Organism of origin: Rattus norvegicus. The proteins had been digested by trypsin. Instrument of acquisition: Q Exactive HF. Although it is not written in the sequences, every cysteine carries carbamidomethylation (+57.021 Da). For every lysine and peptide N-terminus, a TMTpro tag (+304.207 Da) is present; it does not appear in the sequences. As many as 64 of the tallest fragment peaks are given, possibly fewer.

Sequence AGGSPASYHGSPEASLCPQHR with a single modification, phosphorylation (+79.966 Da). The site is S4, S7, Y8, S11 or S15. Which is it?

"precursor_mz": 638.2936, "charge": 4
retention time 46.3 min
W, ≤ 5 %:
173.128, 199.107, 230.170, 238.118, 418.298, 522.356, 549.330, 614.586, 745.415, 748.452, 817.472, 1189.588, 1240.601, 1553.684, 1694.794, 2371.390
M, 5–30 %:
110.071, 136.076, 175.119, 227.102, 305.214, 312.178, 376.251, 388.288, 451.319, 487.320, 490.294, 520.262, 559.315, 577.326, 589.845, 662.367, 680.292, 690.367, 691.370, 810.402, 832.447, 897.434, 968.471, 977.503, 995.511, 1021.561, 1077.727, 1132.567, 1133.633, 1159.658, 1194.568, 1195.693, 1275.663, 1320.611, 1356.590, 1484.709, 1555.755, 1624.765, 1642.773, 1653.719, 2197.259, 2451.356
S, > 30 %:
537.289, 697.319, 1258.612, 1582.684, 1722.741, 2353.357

Modification at S11 explains b8 at 995.511, b9 at 1132.567 and b10 at 1189.588; modification at Y8 does not. The signal assigned to b7 at 832.447, b8 at 995.511 and b9 at 1132.567 is compatible with S11 and not with S7. The fragment evidence, y7 at 897.434, b13 at 1582.684 and b14 at 1653.719, agrees with S11 but not with S15. The modification lies on S11, hence AGGSPASYHGS[+79.9663]PEASLCPQHR.

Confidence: very strong, 99%
Interpreted peaks: 175.119: y1; 312.178: y2; 537.289: y4; 697.319: y5; 810.402: y6; 897.434: y7; 968.471: y8; 1194.568: y10; 376.251: b1; 490.294: b3; 577.326: b4; 745.415: b6; 832.447: b7; 995.511: b8; 1132.567: b9; 1189.588: b10; 1356.590: b11; 1582.684: b13; 1653.719: b14; 520.262: y4-NH3; 680.292: y5-NH3; 1320.611: y12-H3PO4; 559.315: b4-H2O; 977.503: b8-H2O; 1258.612: b11-H3PO4; 1484.709: b13-H3PO4; 1555.755: b14-H3PO4; 1642.773: b15-H3PO4; 1722.741: b15-H2O; 549.330: a4; 199.107: PE-CO internal; 227.102: PE internal; 110.071: immonium H; 136.076: immonium Y; 305.214: intact tag